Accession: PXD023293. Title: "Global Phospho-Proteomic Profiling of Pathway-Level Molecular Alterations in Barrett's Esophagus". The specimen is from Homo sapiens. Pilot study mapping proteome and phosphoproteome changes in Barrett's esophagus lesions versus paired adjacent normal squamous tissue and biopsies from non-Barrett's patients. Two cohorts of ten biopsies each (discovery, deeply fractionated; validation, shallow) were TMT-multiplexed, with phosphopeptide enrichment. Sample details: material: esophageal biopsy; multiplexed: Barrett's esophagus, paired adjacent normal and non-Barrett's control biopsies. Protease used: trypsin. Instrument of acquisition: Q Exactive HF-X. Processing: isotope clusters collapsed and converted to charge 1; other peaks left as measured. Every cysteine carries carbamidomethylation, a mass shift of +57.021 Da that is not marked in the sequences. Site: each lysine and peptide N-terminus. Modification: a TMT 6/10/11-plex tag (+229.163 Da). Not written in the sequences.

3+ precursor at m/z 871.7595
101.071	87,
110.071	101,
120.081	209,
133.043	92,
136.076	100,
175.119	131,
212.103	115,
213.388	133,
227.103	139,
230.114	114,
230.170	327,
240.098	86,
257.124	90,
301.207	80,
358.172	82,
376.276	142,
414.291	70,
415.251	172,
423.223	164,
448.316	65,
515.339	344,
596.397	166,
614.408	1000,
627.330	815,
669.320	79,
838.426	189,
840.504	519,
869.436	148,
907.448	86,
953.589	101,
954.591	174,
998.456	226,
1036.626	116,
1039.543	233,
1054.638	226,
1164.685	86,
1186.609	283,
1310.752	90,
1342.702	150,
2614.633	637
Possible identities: {"ANPDPNCCLGVFGLSLYTTER": "almost certain"}
Chemical formula: C110[13C]4H178N29[15N]O36S2
Error: +0.0 ppm
Bonds covered: 11 of 20
Precursor neutral mass: 2612.257 Da
Order taken from the database: P3-D4, P5-N6, C8-L9, G10-V11, G13-L14, S15-L16, Y17-E20
Marked peaks: 627.330 (b4+) | 230.170 (cleaved tag) | 1186.609 (y10+) | 1039.543 (y9+) | 998.456 (b7+) | 120.081 (imm. F) | 838.426 (b6+) | 415.251 (b2+) | 1342.702 (y12+) | 869.436 (y7+) | 175.119 (y1+) | 136.076 (imm. Y) | 133.043 (imm. C(cam)) | 301.207 (b1+) | 669.320 (y5+)